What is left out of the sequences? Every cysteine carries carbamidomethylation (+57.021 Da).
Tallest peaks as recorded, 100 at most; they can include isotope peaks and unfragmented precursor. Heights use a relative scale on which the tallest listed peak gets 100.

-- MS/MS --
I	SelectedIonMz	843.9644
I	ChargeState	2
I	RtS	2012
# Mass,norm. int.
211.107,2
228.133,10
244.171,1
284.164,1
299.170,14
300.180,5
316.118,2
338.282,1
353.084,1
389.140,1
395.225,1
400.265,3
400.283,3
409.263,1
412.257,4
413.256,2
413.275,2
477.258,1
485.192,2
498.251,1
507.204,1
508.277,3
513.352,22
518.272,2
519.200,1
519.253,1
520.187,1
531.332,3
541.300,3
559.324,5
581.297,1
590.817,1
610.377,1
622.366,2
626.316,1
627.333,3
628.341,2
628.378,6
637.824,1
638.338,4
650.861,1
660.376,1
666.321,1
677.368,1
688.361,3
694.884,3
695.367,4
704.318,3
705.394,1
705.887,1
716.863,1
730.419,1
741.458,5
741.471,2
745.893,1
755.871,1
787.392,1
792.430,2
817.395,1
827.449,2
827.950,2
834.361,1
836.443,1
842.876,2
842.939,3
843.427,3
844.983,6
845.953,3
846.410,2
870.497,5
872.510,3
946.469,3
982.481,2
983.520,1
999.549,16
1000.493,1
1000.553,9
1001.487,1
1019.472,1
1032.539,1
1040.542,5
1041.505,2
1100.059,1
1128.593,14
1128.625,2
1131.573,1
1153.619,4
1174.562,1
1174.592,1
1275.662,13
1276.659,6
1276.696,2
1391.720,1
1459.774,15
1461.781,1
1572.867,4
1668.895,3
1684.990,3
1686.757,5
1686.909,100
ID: NLALFEEELDIRPK
Estimated confidence: near certain, 99%
Other candidates: none
Monoisotopic mass: 1685.8988 Da
Intensity explained: 67%
Bond coverage: 11 of 13
From protein: Solute carrier family 12 member 4 (Slc12a4, Q9JIS8)
Residues: 65-78
Taxon: Mus musculus
Residues the ladder does not order: R12-K14
Peak identities: b2-NH3 211.107, b2 228.133, b3 299.170, b4-NH3 395.225, y3 400.265, b4 412.257, b4 isotope 413.256, y4 513.352, a5 531.332, b5 559.324, y5-H2O 610.377, y5 628.378, y10 2+ 638.338, a6 660.376, b6 688.361, y11 2+ 694.884, y6 741.458, b7 817.395, y7 870.497, b8 946.469, y8 999.549, y8 isotope 1000.553, b9-H2O 1041.505, y9 1128.593, b10 1174.562, y10 1275.662, y10 isotope 1276.659, y12 1459.774, y13 1572.867, precursor 1686.909

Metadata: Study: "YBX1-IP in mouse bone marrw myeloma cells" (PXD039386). Sample origin: Mus musculus. The sample: material: bone marrow myeloma cells; treatment: immunoprecipitation with anti-YBX1 antibody; extract: YBX1 immunoprecipitate, in-gel trypsin digest. Peptides were produced with trypsin as the protease. Acquisition: CID on Q Exactive HF.